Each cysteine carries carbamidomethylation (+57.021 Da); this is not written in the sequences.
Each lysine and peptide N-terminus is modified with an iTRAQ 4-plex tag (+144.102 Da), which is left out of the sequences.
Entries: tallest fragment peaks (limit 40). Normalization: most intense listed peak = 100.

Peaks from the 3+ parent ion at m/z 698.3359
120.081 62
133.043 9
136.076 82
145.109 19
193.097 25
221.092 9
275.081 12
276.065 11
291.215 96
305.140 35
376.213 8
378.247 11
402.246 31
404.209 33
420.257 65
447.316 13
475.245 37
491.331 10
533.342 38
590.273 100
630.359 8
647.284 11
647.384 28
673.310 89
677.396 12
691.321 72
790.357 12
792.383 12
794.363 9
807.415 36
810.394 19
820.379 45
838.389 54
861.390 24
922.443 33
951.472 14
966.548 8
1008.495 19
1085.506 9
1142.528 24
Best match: CVADTFLGYDCNLEK (99%)
Modified residues: only the fixed ones
Calculated mass: 2091.9849 Da
Precursor error: +0.5 ppm
Bond coverage: 14 of 14
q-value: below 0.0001
Protein's organism: Mus musculus
Residues the ladder does not order: none
Fragment matches: 120.08 is Imm-F; 133.04 is Imm-C(cam); 136.08 is Imm-Y; 145.11 is cleaved tag; 193.10 is internal GY-CO; 221.09 is internal GY; 275.08 is internal CN; 276.07 is internal DC; 291.22 is y1+; 305.14 is b1+; 376.21 is a2+; 402.25 is y2-H2O+; 404.21 is b2+; 420.26 is y2+; 475.25 is b3+; 533.34 is y3+; 590.27 is b4+; 630.36 is y4-NH3+; 647.38 is y4+; 673.31 is b5-H2O+; 691.32 is b5+; 807.42 is y5+; 810.39 is a6+; 820.38 is b6-H2O+; 838.39 is b6+; 922.44 is y6+; 951.47 is b7+; 1008.50 is b8+; 1085.51 is y7+; 1142.53 is y8+

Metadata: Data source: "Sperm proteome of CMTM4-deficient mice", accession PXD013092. Organism of origin: Mus musculus. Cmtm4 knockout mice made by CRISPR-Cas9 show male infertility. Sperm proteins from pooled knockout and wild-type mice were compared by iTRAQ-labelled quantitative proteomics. Recorded for this sample: material: sperm; itraq mix: Cmtm4 knockout and wild type. Protease: trypsin. Source instrument: Q Exactive.